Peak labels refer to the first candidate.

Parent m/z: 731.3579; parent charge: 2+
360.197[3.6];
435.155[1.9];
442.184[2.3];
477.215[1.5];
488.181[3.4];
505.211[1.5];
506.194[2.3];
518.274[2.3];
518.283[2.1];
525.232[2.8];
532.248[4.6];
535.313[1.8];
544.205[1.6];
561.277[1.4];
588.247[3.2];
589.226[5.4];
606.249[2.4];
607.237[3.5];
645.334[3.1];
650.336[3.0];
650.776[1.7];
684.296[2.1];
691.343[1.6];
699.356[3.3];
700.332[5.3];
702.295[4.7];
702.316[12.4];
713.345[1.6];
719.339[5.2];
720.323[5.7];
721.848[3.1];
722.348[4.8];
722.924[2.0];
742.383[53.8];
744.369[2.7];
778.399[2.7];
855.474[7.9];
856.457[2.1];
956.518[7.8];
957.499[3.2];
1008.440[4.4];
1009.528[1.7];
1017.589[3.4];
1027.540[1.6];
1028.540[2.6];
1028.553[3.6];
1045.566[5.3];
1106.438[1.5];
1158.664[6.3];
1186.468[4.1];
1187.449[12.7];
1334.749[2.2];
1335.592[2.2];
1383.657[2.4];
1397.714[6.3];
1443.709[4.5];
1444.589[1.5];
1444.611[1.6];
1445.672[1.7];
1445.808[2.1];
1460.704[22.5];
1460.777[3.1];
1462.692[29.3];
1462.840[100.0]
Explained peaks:
mz,ion
856.457,y8
957.499,y9
1028.540,y10
505.211,b5
606.249,b6
719.339,b7
488.181,b5-NH3
588.247,b6-H2O
589.226,b6-NH3
702.316,b7-NH3
477.215,a5
691.343,a7
699.356,precursor-CH4SO(2+)
722.348,precursor-H2O(2+)
Best hit: TGQM(+15.99)ATIPIGDEGR
Confidence: 0.90
PTMs: oxidation on M4 | Calculated monoisotopic mass: 1460.6929 Da | Precursor neutral mass: 1460.701 Da | Stretches of unproven order: T1-M4, P8-R14

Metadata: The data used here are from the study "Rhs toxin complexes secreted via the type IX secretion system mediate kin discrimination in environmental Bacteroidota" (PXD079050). Species sampled: Chryseobacterium nematophagum. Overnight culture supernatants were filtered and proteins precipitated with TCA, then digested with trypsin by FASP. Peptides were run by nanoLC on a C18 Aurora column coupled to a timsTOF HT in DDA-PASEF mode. Experimental condition: material: culture supernatant (secreted proteins); genotype: wild type; time: overnight culture; extract: TCA precipitation. The protease here was trypsin. Mass spectrometer: timsTOF HT.